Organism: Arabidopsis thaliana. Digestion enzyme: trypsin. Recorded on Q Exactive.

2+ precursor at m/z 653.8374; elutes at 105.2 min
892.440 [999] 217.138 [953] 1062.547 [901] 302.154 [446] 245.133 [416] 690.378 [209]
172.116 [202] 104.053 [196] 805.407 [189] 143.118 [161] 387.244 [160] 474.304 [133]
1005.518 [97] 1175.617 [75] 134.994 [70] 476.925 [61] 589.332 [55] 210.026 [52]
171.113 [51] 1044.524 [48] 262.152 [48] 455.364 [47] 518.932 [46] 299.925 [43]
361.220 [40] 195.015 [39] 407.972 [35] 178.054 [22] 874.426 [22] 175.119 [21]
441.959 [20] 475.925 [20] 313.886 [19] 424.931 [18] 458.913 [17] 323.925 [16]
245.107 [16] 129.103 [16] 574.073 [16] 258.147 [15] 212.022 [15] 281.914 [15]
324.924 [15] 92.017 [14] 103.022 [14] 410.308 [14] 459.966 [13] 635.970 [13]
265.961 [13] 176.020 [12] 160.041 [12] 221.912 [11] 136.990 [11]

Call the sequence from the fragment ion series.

In neutral form, the 2+ precursor at m/z 653.8374 has a mass of 1305.660 Da.

The y series goes from the C-terminus, and its starting value is water plus a proton (19.018):
y1 175.119: +156.101 = R
y2 262.152: +87.033 = S
y3 361.220: +99.068 = V
y4 474.304: +113.084 = L/I
y5 589.332: +115.028 = D
y6 690.378: +101.046 = T
y7 805.407: +115.029 = D
y8 892.440: +87.033 = S
y9 1005.518: +113.078 = L/I
y10 1062.547: +57.029 = G
Delta (MH+ - last y): 244.12 = a mass that would fit F + P, or L/I + M

In the b series, reading runs from the N-terminus and begins at a proton (1.007):
b2 245.133: +244.126 = a mass that would fit F + P, or L/I + M
b3 302.154: +57.021 = G

Sequence with mass gaps: (244.126 Da)GLSDTDLVSR. Leu and Ile weigh the same, so both are written L.

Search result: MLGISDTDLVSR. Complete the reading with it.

ML accounts for the 244.126 gap (calc. 244.125).
Calculated mass 1305.660 Da; observed 1305.660 Da.

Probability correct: 99%
Ion assignments: 175.119 y1 | 262.152 y2 | 361.220 y3 | 474.304 y4 | 589.332 y5 | 690.378 y6 | 805.407 y7 | 892.440 y8 | 1005.518 y9 | 1062.547 y10 | 245.133 b2 | 302.154 b3 | 874.426 y8-H2O | 217.138 a2 | 143.118 int LG-CO | 171.113 int LG | 258.147 int GIS | 104.053 imm M